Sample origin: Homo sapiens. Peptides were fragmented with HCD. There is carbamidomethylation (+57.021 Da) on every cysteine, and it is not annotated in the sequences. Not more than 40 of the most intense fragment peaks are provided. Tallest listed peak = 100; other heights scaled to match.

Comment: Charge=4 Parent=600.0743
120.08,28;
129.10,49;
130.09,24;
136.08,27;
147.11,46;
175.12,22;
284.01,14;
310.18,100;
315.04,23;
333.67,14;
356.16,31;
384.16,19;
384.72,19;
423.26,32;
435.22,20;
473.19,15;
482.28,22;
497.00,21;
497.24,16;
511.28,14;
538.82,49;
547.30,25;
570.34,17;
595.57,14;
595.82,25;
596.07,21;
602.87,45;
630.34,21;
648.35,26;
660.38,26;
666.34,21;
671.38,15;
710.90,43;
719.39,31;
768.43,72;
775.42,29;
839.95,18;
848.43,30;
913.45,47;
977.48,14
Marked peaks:
* 175.12 = y1
* 482.28 = y7 2+
* 538.82 = y8 2+
* 602.87 = y9 2+
* 660.38 = y10 2+
* 710.90 = y11 2+
* 775.42 = y12 2+
* 839.95 = y13 2+
* 547.30 = b4
* 648.35 = b5
* 719.39 = b6
* 848.43 = b7
* 977.48 = b8
* 630.34 = b5-H2O
* 595.57 = p-H2O 4+
* 595.82 = p-NH3 4+
* 136.08 = Imm-Y
Proposed peptide: NRYLTAEETDKIINYLRER
Match probability: 99%
Precursor mass error: +9.7 ppm
Share of listed intensity explained: 41%
Bonds covered: 10 of 18
Source protein: Nuclear receptor coactivator 5 (NCOA5, Q9HCD5)
Observed mass: 2396.268 Da